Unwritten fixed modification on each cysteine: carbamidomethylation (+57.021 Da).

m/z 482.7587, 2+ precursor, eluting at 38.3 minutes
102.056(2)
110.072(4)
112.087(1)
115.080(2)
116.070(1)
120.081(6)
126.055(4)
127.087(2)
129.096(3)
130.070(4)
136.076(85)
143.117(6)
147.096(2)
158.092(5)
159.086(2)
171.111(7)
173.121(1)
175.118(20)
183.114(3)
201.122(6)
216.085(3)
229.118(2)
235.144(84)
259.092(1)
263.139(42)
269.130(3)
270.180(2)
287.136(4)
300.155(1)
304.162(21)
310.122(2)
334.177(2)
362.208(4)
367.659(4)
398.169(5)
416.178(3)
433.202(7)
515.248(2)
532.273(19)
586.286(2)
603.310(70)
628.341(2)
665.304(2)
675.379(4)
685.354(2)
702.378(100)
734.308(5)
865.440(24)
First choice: VYVAVEER - 0.99
Mods: none
Molecular formula: C43H69N11O14
Calculated monoisotopic mass: 963.5025 Da
Error: +0.3 ppm
Matched intensity: 89%
Protein match: Polymeric immunoglobulin receptor (PIGR, P01833)
Location: 558-565
Precursor neutral mass: 963.503 Da
Specificity: one end was not made by the enzyme
Order not shown by the fragments: none
Assignments: y1 at 175.118, y2 at 304.162, y3 at 433.202, y4 at 532.273, y5 at 603.310, y6 at 702.378, y7 at 865.440, b2 at 263.139, b3 at 362.208, y1-NH3 at 158.092, y2-NH3 at 287.136, y3-NH3 at 416.178, y4-NH3 at 515.248, y5-NH3 at 586.286, y6-NH3 at 685.354, a2 at 235.144, int. VA-CO at 143.117, int. VA at 171.111, int. VE-CO at 201.122, int. VE at 229.118, int. EE at 259.092, int. VAV at 270.180, int. AVE at 300.155, int. YVA at 334.177, immonium E at 102.056, immonium R-NH3 at 112.087, immonium Y at 136.076

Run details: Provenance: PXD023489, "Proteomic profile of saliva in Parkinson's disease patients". Organism: Homo sapiens. Saliva in urea buffer, reduced with TCEP, alkylated with IAA, SP3 bead cleanup, trypsin/Lys-C digestion; nanoAcquity BEH C18 nanoLC (160 min gradient) coupled to Q Exactive, data-dependent top-12, label-free. Sample conditions: material: saliva. Digest: trypsin. Acquisition was done on Q Exactive.